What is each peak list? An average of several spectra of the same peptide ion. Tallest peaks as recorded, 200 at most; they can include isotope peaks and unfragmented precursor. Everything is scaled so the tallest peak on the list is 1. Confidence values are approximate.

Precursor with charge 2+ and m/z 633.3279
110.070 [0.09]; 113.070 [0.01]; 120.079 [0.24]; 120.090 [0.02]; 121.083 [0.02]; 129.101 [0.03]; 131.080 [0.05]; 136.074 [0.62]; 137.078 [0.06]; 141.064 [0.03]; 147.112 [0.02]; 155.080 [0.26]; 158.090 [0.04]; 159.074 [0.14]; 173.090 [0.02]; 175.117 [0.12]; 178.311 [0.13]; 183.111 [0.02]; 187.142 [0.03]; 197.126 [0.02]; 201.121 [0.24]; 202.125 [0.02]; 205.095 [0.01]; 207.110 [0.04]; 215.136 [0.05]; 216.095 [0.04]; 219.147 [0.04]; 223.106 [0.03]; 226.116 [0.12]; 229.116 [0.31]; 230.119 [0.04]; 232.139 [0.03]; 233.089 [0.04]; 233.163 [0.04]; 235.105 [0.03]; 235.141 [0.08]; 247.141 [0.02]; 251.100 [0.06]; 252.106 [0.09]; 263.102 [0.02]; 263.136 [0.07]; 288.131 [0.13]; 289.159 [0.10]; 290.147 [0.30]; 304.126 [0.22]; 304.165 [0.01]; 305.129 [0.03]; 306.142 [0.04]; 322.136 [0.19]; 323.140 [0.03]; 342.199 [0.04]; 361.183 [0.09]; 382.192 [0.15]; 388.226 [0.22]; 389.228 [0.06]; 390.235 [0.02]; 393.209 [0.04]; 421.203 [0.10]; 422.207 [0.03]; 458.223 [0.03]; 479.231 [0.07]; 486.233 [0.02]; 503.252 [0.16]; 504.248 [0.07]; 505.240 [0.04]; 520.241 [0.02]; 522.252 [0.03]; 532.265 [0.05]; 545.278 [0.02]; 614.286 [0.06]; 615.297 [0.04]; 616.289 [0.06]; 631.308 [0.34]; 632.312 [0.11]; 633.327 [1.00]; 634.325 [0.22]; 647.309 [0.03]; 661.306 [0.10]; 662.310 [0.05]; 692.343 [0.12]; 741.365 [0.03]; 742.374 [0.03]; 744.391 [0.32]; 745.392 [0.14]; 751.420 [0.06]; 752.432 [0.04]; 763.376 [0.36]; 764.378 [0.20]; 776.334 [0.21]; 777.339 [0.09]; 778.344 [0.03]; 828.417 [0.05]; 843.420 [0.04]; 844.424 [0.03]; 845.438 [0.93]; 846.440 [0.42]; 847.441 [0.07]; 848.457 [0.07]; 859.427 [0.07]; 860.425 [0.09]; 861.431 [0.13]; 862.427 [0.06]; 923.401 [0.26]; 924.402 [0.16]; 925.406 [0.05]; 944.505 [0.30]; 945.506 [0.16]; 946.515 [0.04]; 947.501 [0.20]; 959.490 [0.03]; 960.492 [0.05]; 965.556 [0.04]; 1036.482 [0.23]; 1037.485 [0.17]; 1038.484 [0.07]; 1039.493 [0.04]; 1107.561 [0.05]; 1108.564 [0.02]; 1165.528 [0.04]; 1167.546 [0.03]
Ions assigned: 175.117 (y1 +R), 232.139 (y2 +G), 289.159 (y3 +G), 388.226 (y4 +V), 503.252 (y5 +D), 631.308 (y6 +Q), 744.391 (y7 +L), 845.438 (y8 +T), 944.505 (y9 +V), 1107.561 (y10 +F[Oxidation]), 159.074 (b2 +AS), 322.136 (b3 +F[Oxidation]), 421.203 (b4 +V), 522.252 (b5 +T), 158.090 (y1-NH3), 614.286 (y6-NH3), 828.417 (y8-NH3), 545.278 (y10-H2O 2+), 141.064 (b2-H2O), 304.126 (b3-H2O), 131.080 (a2), 393.209 (a4), 633.327 (precursor 2+), 183.111 (internal VT-H2O), 187.142 (internal TL-CO), 197.126 (internal TL-H2O), 201.121 (internal VT), 215.136 (internal TL), 223.106 (internal SF[Oxidation]-CO), 233.089 (internal SF[Oxidation]-H2O), 235.141 (internal F[Oxidation]V-CO), 251.100 (internal SF[Oxidation]), 263.136 (internal F[Oxidation]V), 458.223 (internal TLQD), 120.079 (imm(F)), 121.083 (imm(F) iso1), 202.125 (internal VT iso1), 305.129 (b3-H2O iso1), 323.140 (b3 iso1), 389.228 (y4 iso1), 390.235 (y4 iso2), 422.207 (b4 iso1), 504.248 (y5 iso1), 615.297 (y6-NH3 iso1), 632.312 (y6 iso1), 745.392 (y7 iso1), 846.440 (y8 iso1), 847.441 (y8 iso2), 848.457 (y8 iso3), 945.506 (y9 iso1), 946.515 (y9 iso2), 1108.564 (y10 iso1)
Top candidate: ASF[Oxidation]VTLQDVGGR
Est. probability: 0.99
Modifications: oxidation on F3 | Formula: C54H88N16O19 | Calculated monoisotopic mass: 1264.6412 Da | Matched intensity: 51% | Cleavages seen: 10 of 11 | Residues whose order the peaks leave open: A1-S2

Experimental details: Sample from Escherichia coli. Fragmentation by HCD.